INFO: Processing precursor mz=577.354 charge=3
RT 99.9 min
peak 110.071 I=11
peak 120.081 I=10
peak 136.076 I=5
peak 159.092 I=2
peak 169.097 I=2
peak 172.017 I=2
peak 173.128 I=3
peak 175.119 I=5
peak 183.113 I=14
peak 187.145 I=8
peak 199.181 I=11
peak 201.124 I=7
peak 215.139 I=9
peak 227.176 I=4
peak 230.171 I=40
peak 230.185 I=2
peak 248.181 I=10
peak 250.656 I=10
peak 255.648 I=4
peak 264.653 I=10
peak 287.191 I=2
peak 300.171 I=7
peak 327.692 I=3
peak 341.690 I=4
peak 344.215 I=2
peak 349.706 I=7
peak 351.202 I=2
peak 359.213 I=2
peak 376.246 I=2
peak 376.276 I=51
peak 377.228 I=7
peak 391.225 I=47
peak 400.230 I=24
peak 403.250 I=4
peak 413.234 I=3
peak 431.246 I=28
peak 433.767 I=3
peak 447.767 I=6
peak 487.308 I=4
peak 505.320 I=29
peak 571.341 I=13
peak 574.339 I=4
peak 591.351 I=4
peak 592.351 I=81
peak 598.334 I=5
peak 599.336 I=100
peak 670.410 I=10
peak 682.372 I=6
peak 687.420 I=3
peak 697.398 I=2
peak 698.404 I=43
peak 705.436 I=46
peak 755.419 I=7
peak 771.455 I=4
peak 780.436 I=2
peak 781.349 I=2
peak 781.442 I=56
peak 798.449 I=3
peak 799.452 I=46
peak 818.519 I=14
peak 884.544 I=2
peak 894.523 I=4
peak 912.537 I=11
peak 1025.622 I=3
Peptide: [+229.1629]-GGSPAVTLLISEK[+229.1629] (0.99)
Modified residues: a TMT 6/10/11-plex tag on the N-terminus and a TMT 6/10/11-plex tag on K13
Chemical formula: C72[13C]8H138N16[15N]2O23
Explained intensity: 75%
Backbone bonds with an ion: 11 of 12
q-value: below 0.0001
Organism: Homo sapiens
Order not shown by the fragments: P4-A5
Peak labels:
peak 110.071 I=11 [unknown]
peak 120.081 I=10 [unknown]
peak 136.076 I=5 [unknown]
peak 159.092 I=2 [unknown]
peak 169.097 I=2 [PA internal]
peak 172.017 I=2 [unknown]
peak 173.128 I=3 [VT-CO internal]
peak 175.119 I=5 [unknown]
peak 183.113 I=14 [VT-H2O internal]
peak 187.145 I=8 [TL-CO internal]
peak 199.181 I=11 [LL-CO internal]
peak 201.124 I=7 [VT internal]
peak 215.139 I=9 [TL internal]
peak 227.176 I=4 [LL internal]
peak 230.171 I=40 [whole tag]
peak 230.185 I=2 [unknown]
peak 248.181 I=10 [unknown]
peak 250.656 I=10 [unknown]
peak 255.648 I=4 [unknown]
peak 264.653 I=10 [unknown]
peak 287.191 I=2 [b1]
peak 300.171 I=7 [unknown]
peak 327.692 I=3 [unknown]
peak 341.690 I=4 [unknown]
peak 344.215 I=2 [b2]
peak 349.706 I=7 [unknown]
peak 351.202 I=2 [unknown]
peak 359.213 I=2 [unknown]
peak 376.246 I=2 [unknown]
peak 376.276 I=51 [y1]
peak 377.228 I=7 [unknown]
peak 391.225 I=47 [unknown]
peak 400.230 I=24 [unknown]
peak 403.250 I=4 [a3]
peak 413.234 I=3 [b3-H2O]
peak 431.246 I=28 [b3]
peak 433.767 I=3 [unknown]
peak 447.767 I=6 [unknown]
peak 487.308 I=4 [y2-H2O]
peak 505.320 I=29 [y2]
peak 571.341 I=13 [a5]
peak 574.339 I=4 [y3-H2O]
peak 591.351 I=4 [unknown]
peak 592.351 I=81 [y3]
peak 598.334 I=5 [unknown]
peak 599.336 I=100 [b5]
peak 670.410 I=10 [a6]
peak 682.372 I=6 [unknown]
peak 687.420 I=3 [y4-H2O]
peak 697.398 I=2 [unknown]
peak 698.404 I=43 [b6]
peak 705.436 I=46 [y4]
peak 755.419 I=7 [unknown]
peak 771.455 I=4 [a7]
peak 780.436 I=2 [unknown]
peak 781.349 I=2 [unknown]
peak 781.442 I=56 [b7-H2O]
peak 798.449 I=3 [unknown]
peak 799.452 I=46 [b7]
peak 818.519 I=14 [y5]
peak 884.544 I=2 [a8]
peak 894.523 I=4 [b8-H2O]
peak 912.537 I=11 [b8]
peak 1025.622 I=3 [b9]

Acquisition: The specimen is from Homo sapiens. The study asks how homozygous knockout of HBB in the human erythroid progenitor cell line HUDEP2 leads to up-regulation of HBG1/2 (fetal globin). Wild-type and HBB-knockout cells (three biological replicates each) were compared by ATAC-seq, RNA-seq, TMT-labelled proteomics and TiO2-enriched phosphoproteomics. Sample conditions: strain: HUDEP2; material: cells; mixed conditions: wild type and HBB knockout. enzyme=trypsin. Instrument = LTQ Orbitrap; fragmentation = HCD.